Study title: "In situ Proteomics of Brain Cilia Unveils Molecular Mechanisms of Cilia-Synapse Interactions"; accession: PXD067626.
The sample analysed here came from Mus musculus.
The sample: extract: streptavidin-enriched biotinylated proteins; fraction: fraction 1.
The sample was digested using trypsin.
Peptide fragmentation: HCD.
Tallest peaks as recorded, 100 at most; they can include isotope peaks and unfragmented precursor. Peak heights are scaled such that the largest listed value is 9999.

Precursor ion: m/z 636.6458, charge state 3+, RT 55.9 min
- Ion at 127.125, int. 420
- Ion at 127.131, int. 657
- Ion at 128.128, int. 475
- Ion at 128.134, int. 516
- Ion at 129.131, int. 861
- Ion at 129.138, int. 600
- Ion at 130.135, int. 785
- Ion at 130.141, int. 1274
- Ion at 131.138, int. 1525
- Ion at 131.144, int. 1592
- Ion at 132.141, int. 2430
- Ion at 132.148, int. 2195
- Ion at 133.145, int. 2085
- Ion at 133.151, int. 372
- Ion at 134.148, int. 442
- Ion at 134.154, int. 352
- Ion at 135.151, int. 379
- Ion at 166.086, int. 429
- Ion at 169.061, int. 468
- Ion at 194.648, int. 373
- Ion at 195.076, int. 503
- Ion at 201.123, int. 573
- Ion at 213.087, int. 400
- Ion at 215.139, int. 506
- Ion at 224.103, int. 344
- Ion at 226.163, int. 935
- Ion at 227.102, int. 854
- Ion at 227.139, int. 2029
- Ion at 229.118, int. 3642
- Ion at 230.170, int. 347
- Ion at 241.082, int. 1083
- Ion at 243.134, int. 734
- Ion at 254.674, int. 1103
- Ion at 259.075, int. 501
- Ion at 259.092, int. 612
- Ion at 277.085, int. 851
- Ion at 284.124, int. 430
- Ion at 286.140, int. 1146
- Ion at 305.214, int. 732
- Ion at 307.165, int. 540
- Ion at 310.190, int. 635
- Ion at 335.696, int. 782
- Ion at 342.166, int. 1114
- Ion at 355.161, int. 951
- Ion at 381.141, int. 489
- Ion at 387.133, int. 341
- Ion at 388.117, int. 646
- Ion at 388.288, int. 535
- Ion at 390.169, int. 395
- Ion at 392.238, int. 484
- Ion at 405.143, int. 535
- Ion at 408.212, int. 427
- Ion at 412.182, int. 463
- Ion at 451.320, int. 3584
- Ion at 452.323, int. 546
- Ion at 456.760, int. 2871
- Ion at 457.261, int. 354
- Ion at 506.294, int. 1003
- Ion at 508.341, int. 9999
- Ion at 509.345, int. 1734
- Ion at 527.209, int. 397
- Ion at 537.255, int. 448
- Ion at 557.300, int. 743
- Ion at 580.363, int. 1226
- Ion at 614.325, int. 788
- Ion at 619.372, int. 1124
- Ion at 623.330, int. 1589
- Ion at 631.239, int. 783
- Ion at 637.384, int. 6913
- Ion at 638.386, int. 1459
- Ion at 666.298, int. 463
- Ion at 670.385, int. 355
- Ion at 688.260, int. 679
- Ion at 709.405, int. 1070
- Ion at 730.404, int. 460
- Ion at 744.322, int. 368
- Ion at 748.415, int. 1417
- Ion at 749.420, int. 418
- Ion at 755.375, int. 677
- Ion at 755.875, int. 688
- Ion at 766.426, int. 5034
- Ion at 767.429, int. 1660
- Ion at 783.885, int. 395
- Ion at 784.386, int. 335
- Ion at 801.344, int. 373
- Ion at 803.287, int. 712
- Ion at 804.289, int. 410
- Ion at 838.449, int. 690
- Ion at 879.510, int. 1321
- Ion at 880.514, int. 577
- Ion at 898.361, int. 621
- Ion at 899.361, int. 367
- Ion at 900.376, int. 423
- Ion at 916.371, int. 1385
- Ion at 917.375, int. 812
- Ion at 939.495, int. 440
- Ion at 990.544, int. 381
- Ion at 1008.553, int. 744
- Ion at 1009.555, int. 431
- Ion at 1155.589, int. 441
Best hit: [Acetyl]-ALDGPEQM[Oxidation]ELEEGK[TMTpro] - almost certain
Modified residues: acetylation on the N-terminus, oxidation on M8 and a TMTpro tag on K14 | Chemical formula: C74[13C]7H131N17[15N]2O31S | Error: +0.1 ppm | Explained intensity: 68% | Bonds covered: 9 of 13 | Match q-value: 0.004 | Protein match: 26S proteasome regulatory subunit 8 (Psmc5, P62196) | Residues: 2-15 | Protein's organism: Mus musculus | Measured neutral mass: 1906.916 Da | Residues whose order the peaks leave open: A1-L2, P5-Q7
Assigned peaks: 127.125 -> reporter; 127.131 -> reporter; 128.128 -> reporter; 128.134 -> reporter; 129.131 -> reporter; 129.138 -> reporter; 130.135 -> reporter; 130.141 -> reporter; 131.138 -> reporter; 131.144 -> reporter; 132.141 -> reporter; 132.148 -> reporter; 133.145 -> reporter; 133.151 -> reporter; 134.148 -> reporter; 134.154 -> reporter; 135.151 -> reporter; 201.123 -> int. LD-CO; 215.139 -> int. EL-CO; 226.163 -> y1²⁺; 227.102 -> int. PE; 227.139 -> b2; 229.118 -> int. LD; 241.082 -> int. EE-H2O; 243.134 -> int. EL; 254.674 -> y2²⁺; 259.075 -> int. M[Oxidation]E-H2O; 259.092 -> int. EE; 277.085 -> int. M[Oxidation]E; 284.124 -> int. GPE; 286.140 -> int. LDG; 305.214 -> intact tag; 310.190 -> y3-H2O²⁺; 342.166 -> b3; 355.161 -> int. PEQ; 387.133 -> int. EQM[Oxidation]-H2O; 390.169 -> int. M[Oxidation]EL; 405.143 -> int. EQM[Oxidation]; 412.182 -> int. GPEQ; 451.320 -> y1; 452.323 -> y1 isotope; 508.341 -> y2; 509.345 -> y2 isotope; 619.372 -> y3-H2O; 631.239 -> int. PEQM[Oxidation]E; 744.322 -> int. PEQM[Oxidation]EL; 748.415 -> y4-H2O; 749.420 -> y4-H2O isotope; 755.375 -> y10²⁺; 755.875 -> y10²⁺ isotope; 766.426 -> y4; 767.429 -> y4 isotope; 783.885 -> y11²⁺; 784.386 -> y11²⁺ isotope; 879.510 -> y5; 880.514 -> y5 isotope; 900.376 -> b8; 990.544 -> y6-H2O; 1008.553 -> y6; 1009.555 -> y6 isotope; 1155.589 -> y7